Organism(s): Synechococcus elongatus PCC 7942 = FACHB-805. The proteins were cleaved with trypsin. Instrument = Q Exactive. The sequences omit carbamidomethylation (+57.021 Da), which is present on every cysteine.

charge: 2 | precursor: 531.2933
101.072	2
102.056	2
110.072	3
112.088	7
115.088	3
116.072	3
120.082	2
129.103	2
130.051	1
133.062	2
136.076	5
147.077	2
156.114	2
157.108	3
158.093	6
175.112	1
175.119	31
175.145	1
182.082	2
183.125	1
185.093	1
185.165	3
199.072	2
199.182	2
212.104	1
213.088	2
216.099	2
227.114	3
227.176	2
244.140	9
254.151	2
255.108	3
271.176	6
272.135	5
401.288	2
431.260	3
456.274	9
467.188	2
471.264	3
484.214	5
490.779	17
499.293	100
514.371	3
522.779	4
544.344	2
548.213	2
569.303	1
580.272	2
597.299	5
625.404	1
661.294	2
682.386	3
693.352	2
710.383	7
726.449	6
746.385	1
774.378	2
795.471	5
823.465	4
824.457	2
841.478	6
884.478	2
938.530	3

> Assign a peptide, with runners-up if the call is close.
RDM[Oxidation]EIILR (prob. 0.99)

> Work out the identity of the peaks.
499.29 -> precursor-CH4SO++, 175.12 -> y1+, 244.14 -> a2+, 112.09 -> imm R-NH3, 710.38 -> b6-CH4SO+, 726.45 -> y6-CH4SO+, 158.09 -> y1-NH3+, 841.48 -> y7-CH4SO+, 271.18 -> y2-NH3+, 597.30 -> b5-CH4SO+, 272.14 -> b2+, 484.21 -> b4-CH4SO+, 823.47 -> b7-CH4SO+, 522.78 -> precursor-NH3++, 157.11 -> y1-H2O+, 255.11 -> b2-NH3+, 514.37 -> y4+, 548.21 -> b4+, 102.06 -> imm E, 774.38 -> b6+, 661.29 -> b5+, 401.29 -> y3+, 746.39 -> a6+, 625.40 -> y5-H2O+